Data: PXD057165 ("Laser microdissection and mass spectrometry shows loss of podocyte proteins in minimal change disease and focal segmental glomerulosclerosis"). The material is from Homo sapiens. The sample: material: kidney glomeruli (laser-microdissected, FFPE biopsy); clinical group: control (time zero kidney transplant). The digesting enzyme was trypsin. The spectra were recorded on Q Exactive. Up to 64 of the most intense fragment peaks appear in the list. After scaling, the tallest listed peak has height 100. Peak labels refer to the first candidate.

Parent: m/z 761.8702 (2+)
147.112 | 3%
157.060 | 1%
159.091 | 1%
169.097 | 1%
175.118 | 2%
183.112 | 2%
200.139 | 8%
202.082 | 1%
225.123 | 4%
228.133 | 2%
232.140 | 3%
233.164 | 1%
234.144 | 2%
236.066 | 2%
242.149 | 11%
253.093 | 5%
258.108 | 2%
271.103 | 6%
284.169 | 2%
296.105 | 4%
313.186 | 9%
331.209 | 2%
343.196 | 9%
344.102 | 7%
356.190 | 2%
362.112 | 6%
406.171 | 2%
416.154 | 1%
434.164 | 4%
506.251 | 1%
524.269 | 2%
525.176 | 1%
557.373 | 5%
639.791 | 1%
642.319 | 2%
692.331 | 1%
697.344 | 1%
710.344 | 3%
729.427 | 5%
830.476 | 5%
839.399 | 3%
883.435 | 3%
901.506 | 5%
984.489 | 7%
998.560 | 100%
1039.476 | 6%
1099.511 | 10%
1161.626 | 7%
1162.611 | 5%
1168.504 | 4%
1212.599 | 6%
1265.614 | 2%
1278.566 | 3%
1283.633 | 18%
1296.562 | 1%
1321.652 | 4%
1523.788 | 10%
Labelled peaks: 175.118 y1 +R; 232.140 y2 +G; 331.209 y3 +V; 557.373 y5 +LL; 729.427 y7 +GD; 830.476 y8 +T; 901.506 y9 +A; 998.560 y10 +P; 1161.626 y11 +Y; 1321.652 y12 +C[+57.0215]; 202.082 b2 +[+57.0215]-GS; 362.112 b3 +C[+57.0215]; 525.176 b4 +Y; 344.102 b3-H2O; 169.097 PA internal
Plausible peptides:
1. [+57.0215]-GSC[+57.0215]YPATGDLLVGR (prob. 70%)
Measured neutral mass: 1521.726 Da